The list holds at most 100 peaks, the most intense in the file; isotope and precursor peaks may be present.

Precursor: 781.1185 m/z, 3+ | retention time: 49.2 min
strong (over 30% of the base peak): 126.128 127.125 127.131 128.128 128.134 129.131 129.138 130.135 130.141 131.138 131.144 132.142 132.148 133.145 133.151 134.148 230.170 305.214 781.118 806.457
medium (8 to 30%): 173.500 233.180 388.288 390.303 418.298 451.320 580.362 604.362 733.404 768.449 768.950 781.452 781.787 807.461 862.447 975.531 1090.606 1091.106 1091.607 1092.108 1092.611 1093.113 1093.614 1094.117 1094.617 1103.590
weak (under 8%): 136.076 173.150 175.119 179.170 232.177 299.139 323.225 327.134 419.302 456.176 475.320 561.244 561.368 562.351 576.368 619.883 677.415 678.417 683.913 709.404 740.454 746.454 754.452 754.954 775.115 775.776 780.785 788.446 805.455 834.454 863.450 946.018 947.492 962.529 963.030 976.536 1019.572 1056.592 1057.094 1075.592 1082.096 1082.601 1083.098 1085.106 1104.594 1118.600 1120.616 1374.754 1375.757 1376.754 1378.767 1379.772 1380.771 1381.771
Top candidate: (tmtpro)-IGEEEIQK(tmtpro)PEEK(tmtpro) - 99%
Monoisotopic mass: 2340.3358 Da; Precursor mass error: -0.9 ppm; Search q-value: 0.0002; From protein: Splicing factor 3A subunit 1 (Sf3a1, D3ZQM0); Location: 486-497; Neutral mass: 2340.334 Da; Residues the ladder does not order: none
Matched peaks:
ion	m/z
tag reporter	126.128
tag reporter	127.125
tag reporter	127.131
tag reporter	128.128
tag reporter	128.134
tag reporter	129.131
tag reporter	129.138
tag reporter	130.135
tag reporter	130.141
tag reporter	131.138
tag reporter	131.144
tag reporter	132.142
tag reporter	132.148
tag reporter	133.145
tag reporter	133.151
tag reporter	134.148
tag ion	305.214
a1	390.303
b1	418.298
b1 iso1	419.302
y1	451.320
b2	475.320
int. QK(tmtpro)	561.368
y2-H2O	562.351
a3	576.368
y2	580.362
b3	604.362
y5²⁺	619.883
y6²⁺	683.913
y3	709.404
b4	733.404
y7²⁺	740.454
b8²⁺	768.449
b8²⁺ iso1	768.950
precursor-H2O³⁺	775.115
precursor³⁺	781.118
precursor³⁺ iso1	781.452
precursor³⁺ iso2	781.787
y4-H2O	788.446
y4	806.457
y4 iso1	807.461
a5	834.454
b5	862.447
b5 iso1	863.450
b11²⁺	946.018
y11²⁺	962.529
y11²⁺ iso1	963.030
b6	975.531
b6 iso1	976.536
a7	1075.592
b7	1103.590
b7 iso1	1104.594

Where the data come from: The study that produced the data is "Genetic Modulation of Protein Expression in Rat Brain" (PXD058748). The sample was sourced from Rattus norvegicus. The sample: material: whole brain. Enzyme: trypsin. Tandem mass spectra were obtained on Orbitrap Fusion by means of HCD fragmentation.